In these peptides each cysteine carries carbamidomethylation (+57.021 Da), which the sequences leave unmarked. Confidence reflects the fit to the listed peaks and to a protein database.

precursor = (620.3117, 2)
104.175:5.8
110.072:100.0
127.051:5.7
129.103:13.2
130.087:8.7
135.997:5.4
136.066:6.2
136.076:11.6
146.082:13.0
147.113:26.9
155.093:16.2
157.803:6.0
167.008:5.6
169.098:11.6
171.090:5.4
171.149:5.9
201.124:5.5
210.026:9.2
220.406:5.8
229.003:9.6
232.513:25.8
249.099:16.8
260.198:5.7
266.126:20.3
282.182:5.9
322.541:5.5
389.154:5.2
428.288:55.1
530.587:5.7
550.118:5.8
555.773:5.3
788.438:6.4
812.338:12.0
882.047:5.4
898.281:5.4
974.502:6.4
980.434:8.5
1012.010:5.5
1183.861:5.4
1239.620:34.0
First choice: HQDASCLPALK [99%]
Modifications: only the fixed ones
Elemental formula: C52H86N16O17S
Mass error: +0.9 ppm
Source protein: Presequence protease, mitochondrial (Pitrm1, Q8K411)
Protein positions: 551-561
Protein's organism: Mus musculus
Ions assigned: imm H at 110.072 | y1-H2O at 129.103 | y1-NH3 at 130.087 | y1 at 147.113 | internal-PA at 169.098 | b2-NH3 at 249.099 | y2 at 260.198 | b2 at 266.126 | internal-LPA at 282.182 | y4 at 428.288 | y7 at 788.438 | b7 at 812.338 | y9 at 974.502 | b9 at 980.434 | p at 1239.620

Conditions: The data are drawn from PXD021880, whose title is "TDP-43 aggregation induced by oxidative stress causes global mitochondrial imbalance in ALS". Sample organism: Mus musculus. The sample was digested using trypsin. Instrument for these spectra: Q Exactive HF. Where isotope peaks gave a fragment's charge, it was converted to its singly charged m/z.